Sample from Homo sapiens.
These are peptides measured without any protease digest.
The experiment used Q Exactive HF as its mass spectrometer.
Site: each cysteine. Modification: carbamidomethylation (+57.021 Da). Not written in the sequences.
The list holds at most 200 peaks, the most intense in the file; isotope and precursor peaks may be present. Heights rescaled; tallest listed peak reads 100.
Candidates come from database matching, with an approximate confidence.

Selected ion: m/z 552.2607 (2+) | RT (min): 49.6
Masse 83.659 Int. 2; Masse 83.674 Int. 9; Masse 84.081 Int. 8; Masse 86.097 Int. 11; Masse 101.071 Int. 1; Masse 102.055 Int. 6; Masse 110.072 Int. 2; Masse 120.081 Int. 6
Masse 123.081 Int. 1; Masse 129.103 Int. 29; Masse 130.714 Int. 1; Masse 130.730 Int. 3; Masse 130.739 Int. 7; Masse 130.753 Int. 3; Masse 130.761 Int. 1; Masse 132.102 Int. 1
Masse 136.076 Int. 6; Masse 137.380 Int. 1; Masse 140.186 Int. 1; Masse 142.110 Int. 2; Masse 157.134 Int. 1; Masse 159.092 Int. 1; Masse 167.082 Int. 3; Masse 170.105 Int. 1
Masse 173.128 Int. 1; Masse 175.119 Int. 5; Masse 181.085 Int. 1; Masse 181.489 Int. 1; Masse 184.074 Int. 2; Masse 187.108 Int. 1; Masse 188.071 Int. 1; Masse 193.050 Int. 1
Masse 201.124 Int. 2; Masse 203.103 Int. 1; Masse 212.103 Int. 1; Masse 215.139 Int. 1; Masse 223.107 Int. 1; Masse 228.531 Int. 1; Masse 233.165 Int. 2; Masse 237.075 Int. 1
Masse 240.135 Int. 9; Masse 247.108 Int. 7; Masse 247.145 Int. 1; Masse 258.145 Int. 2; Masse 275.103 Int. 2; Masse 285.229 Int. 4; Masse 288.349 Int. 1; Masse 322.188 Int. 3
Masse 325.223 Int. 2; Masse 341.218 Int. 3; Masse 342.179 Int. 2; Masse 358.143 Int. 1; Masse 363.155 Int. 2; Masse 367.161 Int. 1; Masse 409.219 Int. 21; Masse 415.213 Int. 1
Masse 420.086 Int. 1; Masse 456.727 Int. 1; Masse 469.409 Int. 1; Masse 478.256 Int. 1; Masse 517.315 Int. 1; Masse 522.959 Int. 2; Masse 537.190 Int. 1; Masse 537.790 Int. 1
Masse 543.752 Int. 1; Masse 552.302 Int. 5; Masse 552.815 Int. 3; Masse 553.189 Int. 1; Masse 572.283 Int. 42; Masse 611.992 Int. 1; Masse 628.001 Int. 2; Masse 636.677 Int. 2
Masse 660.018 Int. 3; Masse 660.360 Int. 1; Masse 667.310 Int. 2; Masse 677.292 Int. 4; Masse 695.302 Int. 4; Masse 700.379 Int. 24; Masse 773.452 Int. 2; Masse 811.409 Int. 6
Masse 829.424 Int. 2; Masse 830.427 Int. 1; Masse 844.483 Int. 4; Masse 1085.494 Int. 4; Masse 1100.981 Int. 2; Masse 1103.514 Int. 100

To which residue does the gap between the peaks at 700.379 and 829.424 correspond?
The gap equals 129.045 and corresponds to glutamate (E), which has a residue mass of 129.043.

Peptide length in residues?
Residue count: 8.

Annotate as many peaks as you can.
- immonium K-NH3, 84.081
- immonium Q, 101.071
- immonium E, 102.055
- immonium F, 120.081
- immonium Y, 136.076
- y1+, 175.119
- a2+, 247.108
- b2+, 275.103
- y2+, 322.188
- y5-NH3++, 342.179
- y3+, 409.219
- y6++, 415.213
- p-NH3++, 543.752
- y4+, 572.283
- a5+, 667.310
- b5-H2O+, 677.292
- b5+, 695.302
- y5+, 700.379
- y6-H2O+, 811.409
- y6+, 829.424
- y6+ isotope, 830.427
- p+, 1103.514

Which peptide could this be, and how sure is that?
[Gln->pyro-Glu]-QYEKYSFR
How sure: confident